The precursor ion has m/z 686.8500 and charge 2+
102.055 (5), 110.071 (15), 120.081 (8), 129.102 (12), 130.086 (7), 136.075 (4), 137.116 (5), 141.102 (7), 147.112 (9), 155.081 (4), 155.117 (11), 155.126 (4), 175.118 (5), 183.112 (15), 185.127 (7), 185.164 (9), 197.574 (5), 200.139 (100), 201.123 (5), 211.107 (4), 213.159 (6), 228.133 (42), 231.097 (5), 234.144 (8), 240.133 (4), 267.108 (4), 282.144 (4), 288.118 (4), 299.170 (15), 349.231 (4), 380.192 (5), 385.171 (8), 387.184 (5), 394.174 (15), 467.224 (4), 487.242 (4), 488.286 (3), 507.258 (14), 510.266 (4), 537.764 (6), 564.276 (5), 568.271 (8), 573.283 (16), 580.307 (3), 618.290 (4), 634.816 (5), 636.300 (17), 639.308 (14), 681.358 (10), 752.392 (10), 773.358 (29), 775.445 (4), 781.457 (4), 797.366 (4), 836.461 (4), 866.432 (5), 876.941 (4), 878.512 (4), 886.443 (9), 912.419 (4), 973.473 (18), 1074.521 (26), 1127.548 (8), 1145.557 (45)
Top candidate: unknown
Precursor neutral mass: 1371.685 Da

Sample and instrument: The material is from Homo sapiens. The sample: strain: HEK293; material: cells; extract: total proteome; method: SILAC labelling; fraction: 05. Cleavage enzyme: trypsin. Method used for fragmentation: HCD.